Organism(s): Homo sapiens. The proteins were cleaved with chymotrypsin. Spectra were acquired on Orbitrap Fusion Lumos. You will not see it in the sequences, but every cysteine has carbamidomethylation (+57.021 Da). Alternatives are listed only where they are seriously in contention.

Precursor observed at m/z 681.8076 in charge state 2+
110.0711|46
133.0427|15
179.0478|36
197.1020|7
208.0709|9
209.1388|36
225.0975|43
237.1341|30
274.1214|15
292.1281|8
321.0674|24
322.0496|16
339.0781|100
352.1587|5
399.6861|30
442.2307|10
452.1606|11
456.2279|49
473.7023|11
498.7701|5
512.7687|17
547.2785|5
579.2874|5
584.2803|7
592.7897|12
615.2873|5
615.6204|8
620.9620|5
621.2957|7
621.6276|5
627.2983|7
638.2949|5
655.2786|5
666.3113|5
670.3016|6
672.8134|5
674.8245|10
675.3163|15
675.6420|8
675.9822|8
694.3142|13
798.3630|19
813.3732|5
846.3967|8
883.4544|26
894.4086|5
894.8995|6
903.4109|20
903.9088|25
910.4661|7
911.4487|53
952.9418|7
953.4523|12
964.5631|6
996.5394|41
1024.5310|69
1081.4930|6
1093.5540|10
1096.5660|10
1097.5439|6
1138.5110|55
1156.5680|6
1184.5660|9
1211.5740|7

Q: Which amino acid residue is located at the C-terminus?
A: Residue: cysteine (C).

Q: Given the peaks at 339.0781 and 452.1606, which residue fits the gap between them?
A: The two peaks differ by 113.0825; this matches leucine or isoleucine (L/I), residue mass 113.0841.

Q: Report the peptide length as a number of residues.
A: It contains 11 residues.

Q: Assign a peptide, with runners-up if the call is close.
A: SHGTRMQIICC
Match confidence: 0.99

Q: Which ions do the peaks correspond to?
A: 110.0711 (immonium H), 133.0427 (immonium C(cam)), 179.0478 (y1), 197.1020 (a2), 225.0975 (b2), 274.1214 (IC internal), 321.0674 (y2-18), 339.0781 (y2), 399.6861 (b7^2+), 452.1606 (y3), 456.2279 (b8^2+), 512.7687 (b9^2+), 592.7897 (b10^2+), 638.2949 (y10^2+), 670.3016 (b6), 798.3630 (b7), 883.4544 (a8), 911.4487 (b8), 996.5394 (a9), 1024.5310 (b9), 1081.4930 (y8), 1138.5110 (y9), 1156.5680 (a10), 1184.5660 (b10)

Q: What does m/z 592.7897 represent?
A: The peak at m/z 592.7897 comes from b10^2+, that is, the first 10 residues (SHGTRMQIIC), charge 2+.

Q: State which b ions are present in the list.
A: b2, b6, b7, b8, b9 and b10.

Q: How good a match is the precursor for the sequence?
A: The calculated m/z comes out at 681.8074, for an error of +0.3 ppm.

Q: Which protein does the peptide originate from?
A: Acrosomal protein SP-10 (ACRV1, P26436), residues 246 to 256.